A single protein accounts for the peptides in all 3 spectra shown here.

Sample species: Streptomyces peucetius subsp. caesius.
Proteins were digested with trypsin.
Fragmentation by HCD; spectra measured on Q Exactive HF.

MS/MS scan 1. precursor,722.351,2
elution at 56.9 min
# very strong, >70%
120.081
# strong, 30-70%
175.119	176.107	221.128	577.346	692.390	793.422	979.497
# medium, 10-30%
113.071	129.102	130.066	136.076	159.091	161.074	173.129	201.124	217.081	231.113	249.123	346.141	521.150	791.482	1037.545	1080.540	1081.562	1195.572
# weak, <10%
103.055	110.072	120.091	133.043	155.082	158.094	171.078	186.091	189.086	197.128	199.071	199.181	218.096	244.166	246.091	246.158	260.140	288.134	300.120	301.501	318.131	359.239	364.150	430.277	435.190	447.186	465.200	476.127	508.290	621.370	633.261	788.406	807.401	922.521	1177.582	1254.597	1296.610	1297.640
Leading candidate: FTDTWTDFAIAR
Match confidence: very high
Ion assignments: 120.081 is imm. F | 158.094 is y1-17 | 159.091 is imm. W | 175.119 is y1 | 189.086 is internal TD-28 | 199.071 is internal TD-18 | 217.081 is internal TD | 221.128 is a2 | 231.113 is b2-18 | 246.158 is y2 | 249.123 is b2 | 260.140 is internal TW-28 | 288.134 is internal TW | 300.120 is internal TDT-18 | 318.131 is internal TDT | 346.141 is b3-18 | 359.239 is y3 | 364.150 is b3 | 430.277 is y4 | 435.190 is internal TDFA | 447.186 is b4-18 | 465.200 is b4 | 577.346 is y5 | 633.261 is b5-18 | 793.422 is y7 | 979.497 is y8 | 1080.540 is y9 | 1195.572 is y10 | 1296.610 is y11

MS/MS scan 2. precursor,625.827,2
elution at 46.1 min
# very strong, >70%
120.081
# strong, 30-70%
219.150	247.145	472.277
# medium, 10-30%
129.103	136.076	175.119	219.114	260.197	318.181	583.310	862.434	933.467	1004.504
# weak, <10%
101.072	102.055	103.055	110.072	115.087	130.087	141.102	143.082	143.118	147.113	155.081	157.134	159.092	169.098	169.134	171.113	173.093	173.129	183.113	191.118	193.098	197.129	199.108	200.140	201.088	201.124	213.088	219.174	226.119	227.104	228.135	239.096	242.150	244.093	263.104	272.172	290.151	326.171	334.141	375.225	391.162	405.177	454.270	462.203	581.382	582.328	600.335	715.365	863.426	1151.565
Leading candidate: VFAAFDQPDLK
Match confidence: very high
Ion assignments: 101.072 is imm. Q | 115.087 is internal AA-28 | 120.081 is imm. F | 129.103 is y1-18 | 130.087 is y1-17 | 143.082 is internal AA | 147.113 is y1 | 191.118 is internal FA-28 | 213.088 is internal PD | 219.114 is internal FA | 219.150 is a2 | 226.119 is internal QP | 244.093 is internal DQ | 247.145 is b2 | 260.197 is y2 | 263.104 is internal FD | 290.151 is internal FAA | 318.181 is b3 | 326.171 is internal PDL | 334.141 is internal AFD | 375.225 is y3 | 391.162 is internal FDQ | 405.177 is internal AAFD | 454.270 is y4-18 | 472.277 is y4 | 582.328 is y5-18 | 583.310 is y5-17 | 600.335 is y5 | 715.365 is y6 | 862.434 is y7 | 933.467 is y8 | 1004.504 is y9 | 1151.565 is y10

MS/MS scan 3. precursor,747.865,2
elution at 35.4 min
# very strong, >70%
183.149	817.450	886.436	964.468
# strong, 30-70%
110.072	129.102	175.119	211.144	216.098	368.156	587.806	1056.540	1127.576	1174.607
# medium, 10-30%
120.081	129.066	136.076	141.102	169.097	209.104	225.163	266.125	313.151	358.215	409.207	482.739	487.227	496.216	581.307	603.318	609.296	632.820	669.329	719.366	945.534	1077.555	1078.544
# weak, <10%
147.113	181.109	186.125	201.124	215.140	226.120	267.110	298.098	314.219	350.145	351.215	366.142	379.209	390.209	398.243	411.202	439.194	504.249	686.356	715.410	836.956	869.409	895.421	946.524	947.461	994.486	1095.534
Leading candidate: TEHAGLPFGIHC[Carbamidomethyl]R
Match confidence: high
Ion assignments: 110.072 is imm. H | 120.081 is imm. F | 175.119 is y1 | 266.125 is internal HAG | 350.145 is b3-18 | 358.215 is internal LPF | 368.156 is b3 | 379.209 is internal HAGL | 411.202 is a4 | 439.194 is b4 | 496.216 is b5 | 581.307 is a6 | 609.296 is b6 | 632.820 is y11^2+ | 869.409 is y7-17 | 886.436 is y7 | 1056.540 is y9 | 1127.576 is y10

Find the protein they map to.
Aminopeptidase N (pepN, A0ABY6I3Z2).

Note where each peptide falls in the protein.
VFAAFDQPDLK (131-141), TEHAGLPFGIHCR (195-207), FTDTWTDFAIAR (330-341).

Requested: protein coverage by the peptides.
They account for 36 of the protein's 830 residues (4%).